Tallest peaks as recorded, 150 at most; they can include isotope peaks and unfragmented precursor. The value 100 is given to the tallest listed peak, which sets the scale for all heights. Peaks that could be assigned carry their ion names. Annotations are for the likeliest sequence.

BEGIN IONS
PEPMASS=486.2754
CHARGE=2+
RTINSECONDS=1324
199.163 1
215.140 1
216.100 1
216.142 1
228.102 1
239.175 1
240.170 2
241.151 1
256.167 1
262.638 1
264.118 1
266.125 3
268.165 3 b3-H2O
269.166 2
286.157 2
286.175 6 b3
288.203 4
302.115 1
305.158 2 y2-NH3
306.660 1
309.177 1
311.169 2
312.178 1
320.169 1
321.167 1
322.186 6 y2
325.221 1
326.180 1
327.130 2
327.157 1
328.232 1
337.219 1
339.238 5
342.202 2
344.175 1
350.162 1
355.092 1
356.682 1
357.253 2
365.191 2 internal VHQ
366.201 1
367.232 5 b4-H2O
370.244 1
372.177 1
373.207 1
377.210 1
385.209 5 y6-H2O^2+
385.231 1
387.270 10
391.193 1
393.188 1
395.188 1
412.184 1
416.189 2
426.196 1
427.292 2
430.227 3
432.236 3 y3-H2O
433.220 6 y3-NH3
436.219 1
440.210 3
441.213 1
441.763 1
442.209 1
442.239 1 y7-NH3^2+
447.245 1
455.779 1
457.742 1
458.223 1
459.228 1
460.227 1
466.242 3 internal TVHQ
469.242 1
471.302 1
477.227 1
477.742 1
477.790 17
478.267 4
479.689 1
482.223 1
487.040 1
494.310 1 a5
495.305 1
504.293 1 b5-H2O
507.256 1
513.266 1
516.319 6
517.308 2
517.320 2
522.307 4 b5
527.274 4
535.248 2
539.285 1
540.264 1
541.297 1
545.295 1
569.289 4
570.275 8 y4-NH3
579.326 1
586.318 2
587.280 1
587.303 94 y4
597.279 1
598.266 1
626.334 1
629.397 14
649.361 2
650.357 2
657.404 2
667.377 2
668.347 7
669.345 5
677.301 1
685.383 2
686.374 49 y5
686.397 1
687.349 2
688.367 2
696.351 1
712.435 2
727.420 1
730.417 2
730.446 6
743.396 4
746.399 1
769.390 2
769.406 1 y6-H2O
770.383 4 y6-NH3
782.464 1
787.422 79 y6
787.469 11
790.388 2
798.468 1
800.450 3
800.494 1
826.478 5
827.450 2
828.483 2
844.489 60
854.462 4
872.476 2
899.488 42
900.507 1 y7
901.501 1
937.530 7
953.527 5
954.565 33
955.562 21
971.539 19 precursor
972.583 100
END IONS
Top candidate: ALTVHQFR
ID confidence: 0.99
Alternative assignments: none found
Explained intensity: 37%; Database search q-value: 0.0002; Observed mass: 970.536 Da; Order taken from the database: F7-R8
Probably mixed in: KGGTLEVIR, charge 2, m/z 486.80; its peaks: 288.203 y2; 387.270 y3; 586.318 b6; 629.397 y5; 730.446 y6; 787.469 y7; 798.468 b8; 844.489 y8

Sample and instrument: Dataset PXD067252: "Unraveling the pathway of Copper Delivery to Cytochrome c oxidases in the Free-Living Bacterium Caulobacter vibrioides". In terms of species, the sample is from Caulobacter vibrioides NA1000. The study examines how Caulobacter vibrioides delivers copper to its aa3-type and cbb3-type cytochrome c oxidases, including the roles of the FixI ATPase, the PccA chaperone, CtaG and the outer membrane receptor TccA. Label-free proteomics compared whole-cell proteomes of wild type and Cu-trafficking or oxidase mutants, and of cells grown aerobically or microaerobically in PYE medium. Conditions of this sample: strain: NA1000; material: whole cells. Protein digestion was performed with trypsin. Spectra from timsTOF Pro.